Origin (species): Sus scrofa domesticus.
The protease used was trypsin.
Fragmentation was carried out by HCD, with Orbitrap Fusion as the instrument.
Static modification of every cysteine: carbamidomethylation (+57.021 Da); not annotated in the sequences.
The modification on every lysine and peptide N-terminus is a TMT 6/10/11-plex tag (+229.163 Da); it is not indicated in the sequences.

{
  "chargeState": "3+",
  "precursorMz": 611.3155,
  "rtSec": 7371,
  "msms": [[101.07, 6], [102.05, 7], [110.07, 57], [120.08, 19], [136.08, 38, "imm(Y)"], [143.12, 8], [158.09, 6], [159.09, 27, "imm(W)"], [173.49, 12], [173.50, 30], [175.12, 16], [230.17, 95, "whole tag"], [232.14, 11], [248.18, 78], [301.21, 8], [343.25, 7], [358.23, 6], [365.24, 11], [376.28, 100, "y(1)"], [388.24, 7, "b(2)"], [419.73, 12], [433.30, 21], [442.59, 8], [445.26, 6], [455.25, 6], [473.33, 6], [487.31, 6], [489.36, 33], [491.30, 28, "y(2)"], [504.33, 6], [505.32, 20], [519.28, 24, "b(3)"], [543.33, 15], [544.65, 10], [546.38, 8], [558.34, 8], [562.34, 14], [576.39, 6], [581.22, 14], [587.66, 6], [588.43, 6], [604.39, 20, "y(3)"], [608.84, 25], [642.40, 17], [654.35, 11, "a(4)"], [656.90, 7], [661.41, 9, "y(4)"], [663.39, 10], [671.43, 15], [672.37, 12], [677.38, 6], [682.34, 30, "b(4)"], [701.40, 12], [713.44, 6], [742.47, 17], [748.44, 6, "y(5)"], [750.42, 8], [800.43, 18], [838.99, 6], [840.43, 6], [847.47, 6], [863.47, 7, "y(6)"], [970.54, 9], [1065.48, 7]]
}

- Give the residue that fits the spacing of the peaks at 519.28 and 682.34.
  The spacing of 163.06 matches tyrosine (Y), whose residue mass is 163.06.

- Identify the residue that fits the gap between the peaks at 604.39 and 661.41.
  The residue mass of glycine (G) is 57.02, which matches the gap of 57.02.

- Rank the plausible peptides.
  GTMYWTDSGLDK
Est. probability: 99%
Runners-up: none close

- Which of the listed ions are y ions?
  y1, y2, y3, y4, y5 and y6.

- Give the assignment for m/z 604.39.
  Identity of m/z 604.39: y(3) - the last 3 residues (LDK), charge 1+.

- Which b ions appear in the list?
  b2, b3 and b4.

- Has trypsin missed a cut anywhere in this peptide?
  Missed cleavages: none.